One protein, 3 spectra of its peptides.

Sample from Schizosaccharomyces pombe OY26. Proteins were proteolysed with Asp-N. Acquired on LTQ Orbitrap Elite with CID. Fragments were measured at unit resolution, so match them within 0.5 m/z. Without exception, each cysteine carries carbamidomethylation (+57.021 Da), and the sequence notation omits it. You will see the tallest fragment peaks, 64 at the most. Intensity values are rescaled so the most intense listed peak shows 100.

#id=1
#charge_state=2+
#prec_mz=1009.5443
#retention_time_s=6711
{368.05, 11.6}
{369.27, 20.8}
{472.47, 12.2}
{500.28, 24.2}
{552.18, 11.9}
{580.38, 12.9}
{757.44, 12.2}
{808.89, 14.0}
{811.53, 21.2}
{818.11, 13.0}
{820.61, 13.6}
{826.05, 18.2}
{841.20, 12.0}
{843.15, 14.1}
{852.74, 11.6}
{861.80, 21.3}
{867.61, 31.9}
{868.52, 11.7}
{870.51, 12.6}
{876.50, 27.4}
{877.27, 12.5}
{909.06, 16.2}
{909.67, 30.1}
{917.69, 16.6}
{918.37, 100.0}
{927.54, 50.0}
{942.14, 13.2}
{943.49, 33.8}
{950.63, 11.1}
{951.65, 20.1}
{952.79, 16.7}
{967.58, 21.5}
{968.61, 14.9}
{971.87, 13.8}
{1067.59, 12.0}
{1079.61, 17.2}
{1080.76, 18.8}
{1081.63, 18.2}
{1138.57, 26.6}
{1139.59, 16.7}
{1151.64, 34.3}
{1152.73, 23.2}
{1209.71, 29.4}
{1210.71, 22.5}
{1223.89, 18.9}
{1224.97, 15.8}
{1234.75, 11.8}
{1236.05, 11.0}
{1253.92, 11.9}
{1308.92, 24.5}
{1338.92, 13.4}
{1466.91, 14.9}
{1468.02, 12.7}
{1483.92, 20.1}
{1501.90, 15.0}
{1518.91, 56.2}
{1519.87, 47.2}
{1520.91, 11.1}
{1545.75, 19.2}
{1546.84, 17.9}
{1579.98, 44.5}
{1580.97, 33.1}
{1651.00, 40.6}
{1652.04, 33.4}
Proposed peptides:
* DLSALPIVAAKGSNEIATTF [0.99]
Fragment annotation:
  1518.91 y15
  1519.87 y15 isotope
  1579.98 b16
  1651.00 b17
  1652.04 b17 isotope
  1580.97 b16 isotope
  1209.71 y12
  1138.57 y11
  500.28 b5
  1210.71 y12 isotope
  369.27 b4-H2O
  951.65 b10
  1223.89 b13
  826.05 b17²⁺
  1079.61 b11
  1139.59 y11 isotope
  1224.97 b13 isotope
  1501.90 y15-NH3
  1466.91 b15
  1468.02 b15 isotope
  1067.59 y10

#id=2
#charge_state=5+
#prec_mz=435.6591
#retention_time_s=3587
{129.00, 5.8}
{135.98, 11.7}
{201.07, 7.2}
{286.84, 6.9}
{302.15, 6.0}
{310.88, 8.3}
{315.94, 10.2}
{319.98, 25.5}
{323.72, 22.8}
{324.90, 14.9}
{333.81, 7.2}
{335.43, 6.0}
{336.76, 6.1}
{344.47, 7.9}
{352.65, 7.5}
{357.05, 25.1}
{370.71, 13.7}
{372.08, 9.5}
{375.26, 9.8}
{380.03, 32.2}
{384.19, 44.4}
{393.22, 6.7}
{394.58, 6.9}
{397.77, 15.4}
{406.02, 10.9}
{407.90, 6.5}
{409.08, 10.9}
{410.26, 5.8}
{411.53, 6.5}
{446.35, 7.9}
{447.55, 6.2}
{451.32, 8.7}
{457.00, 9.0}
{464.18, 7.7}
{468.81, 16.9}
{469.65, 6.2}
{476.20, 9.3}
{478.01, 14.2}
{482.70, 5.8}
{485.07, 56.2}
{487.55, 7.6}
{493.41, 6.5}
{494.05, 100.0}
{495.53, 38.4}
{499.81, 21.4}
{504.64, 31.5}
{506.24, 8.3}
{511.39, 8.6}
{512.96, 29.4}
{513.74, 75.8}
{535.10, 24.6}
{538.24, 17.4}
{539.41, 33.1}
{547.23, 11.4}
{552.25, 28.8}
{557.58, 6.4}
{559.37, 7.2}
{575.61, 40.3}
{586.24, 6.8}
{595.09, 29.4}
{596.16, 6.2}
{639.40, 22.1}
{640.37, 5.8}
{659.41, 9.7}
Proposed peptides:
* DIRAGKVITAYEVAKLGKNK [0.99]
Fragment annotation:
  494.05 y9²⁺
  513.74 b10²⁺
  384.19 y10³⁺
  575.61 y10²⁺
  539.41 b15³⁺
  380.03 y7²⁺
  595.09 b11²⁺
  478.01 b9²⁺
  135.98 immonium Y
  659.41 b12²⁺
  446.35 y4
  559.37 y5
  201.07 a2

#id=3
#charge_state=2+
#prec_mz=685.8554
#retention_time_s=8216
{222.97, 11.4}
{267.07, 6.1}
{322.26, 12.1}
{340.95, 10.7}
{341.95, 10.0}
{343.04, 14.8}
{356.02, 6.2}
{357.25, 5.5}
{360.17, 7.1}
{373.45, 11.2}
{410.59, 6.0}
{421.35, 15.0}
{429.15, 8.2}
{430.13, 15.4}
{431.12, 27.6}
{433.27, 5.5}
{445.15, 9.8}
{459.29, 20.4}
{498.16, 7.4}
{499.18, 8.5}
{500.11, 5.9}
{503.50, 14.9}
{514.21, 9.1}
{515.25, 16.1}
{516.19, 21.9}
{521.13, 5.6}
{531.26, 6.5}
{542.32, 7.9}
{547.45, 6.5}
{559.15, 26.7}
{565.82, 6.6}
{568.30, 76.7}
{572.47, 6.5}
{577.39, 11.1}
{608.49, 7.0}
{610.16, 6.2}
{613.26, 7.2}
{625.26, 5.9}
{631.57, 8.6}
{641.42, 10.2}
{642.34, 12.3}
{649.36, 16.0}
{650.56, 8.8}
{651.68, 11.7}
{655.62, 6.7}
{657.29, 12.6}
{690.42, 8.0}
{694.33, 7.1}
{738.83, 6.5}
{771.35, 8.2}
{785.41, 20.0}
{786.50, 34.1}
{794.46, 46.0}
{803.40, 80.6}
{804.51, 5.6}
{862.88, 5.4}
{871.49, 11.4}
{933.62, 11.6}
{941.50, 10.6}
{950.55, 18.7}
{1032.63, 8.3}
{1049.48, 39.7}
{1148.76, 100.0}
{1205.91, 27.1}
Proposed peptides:
* DLNSFLLM[+15.9949]VVGF [0.99]
Fragment annotation:
  1148.76 b10
  803.40 b7
  568.30 y5
  794.46 y7
  1049.48 b9
  786.50 b7-NH3
  559.15 b5-H2O
  785.41 b7-H2O
  950.55 b8
  430.13 b4
  421.35 y4
  343.04 b3
  322.26 y3
  222.97 y2
  577.39 b5
  941.50 y8
  1032.63 b9-NH3
  690.42 b6
  804.51 b7 isotope

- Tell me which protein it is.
  Protein sds23/moc1 (sds23, Q09826).

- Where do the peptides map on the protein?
  DLSALPIVAAKGSNEIATTF (75-94), DLNSFLLMVVGF (98-109), DIRAGKVITAYEVAKLGKNK (123-142).

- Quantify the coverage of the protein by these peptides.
  In residues: 52 of 408, or 13%.